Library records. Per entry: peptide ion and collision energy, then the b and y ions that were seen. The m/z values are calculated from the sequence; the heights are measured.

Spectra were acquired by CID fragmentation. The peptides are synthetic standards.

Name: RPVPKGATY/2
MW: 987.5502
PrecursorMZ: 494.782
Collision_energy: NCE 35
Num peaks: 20
182.081 120 y1
225.645 36 b4^2+
254.161 229 b2
283.129 349 y2
318.671 24 y6^2+
353.230 999 b3
354.166 205 y3
368.205 24 y7^2+
404.245 241 b8^2+
411.187 24 y4
416.732 24 y8^2+
450.282 72 b4
539.282 24 y5
578.377 385 b5
635.399 108 b6
636.335 385 y6
706.436 518 b7
735.404 36 y7
807.484 36 b8
832.456 156 y8

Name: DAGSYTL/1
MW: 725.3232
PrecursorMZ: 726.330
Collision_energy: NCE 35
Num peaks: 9
233.150 20 y2
244.093 10 b3
331.125 70 b4
396.213 130 y3
483.245 20 y4
494.188 539 b5
540.266 110 y5
595.236 999 b6
611.304 20 y6

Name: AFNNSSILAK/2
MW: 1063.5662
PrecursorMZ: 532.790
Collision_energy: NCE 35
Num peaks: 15
218.150 130 y2
219.113 290 b2
331.234 150 y3
333.156 80 b3
423.738 300 y8^2+
444.318 80 y4
447.199 150 b4
497.272 190 y9^2+
618.382 320 y6
621.263 20 b6
732.425 290 y7
734.347 30 b7
846.468 999 y8
847.431 450 b8
918.468 140 b9

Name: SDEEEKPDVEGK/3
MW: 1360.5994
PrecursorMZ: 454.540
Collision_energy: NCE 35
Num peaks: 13
203.066 150 b2
204.134 50 y2
322.666 90 y6^2+
332.109 50 b3
333.177 20 y3
386.714 100 y7^2+
432.245 20 y4
515.756 220 y9^2+
579.743 10 b10^2+
580.278 999 y10^2+
590.194 30 b5
637.791 130 y11^2+
644.325 70 y6

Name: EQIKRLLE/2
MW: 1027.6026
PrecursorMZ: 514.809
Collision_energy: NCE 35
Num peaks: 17
148.060 28 y1
258.108 225 b2
261.145 141 y2
329.716 141 y5^2+
371.193 70 b3
374.229 56 y3
384.740 84 b6^2+
386.258 169 y6^2+
441.282 999 b7^2+
450.287 352 y7^2+
499.287 14 b4
530.330 535 y4
655.389 70 b5
658.425 647 y5
768.473 84 b6
771.509 577 y6
881.557 42 b7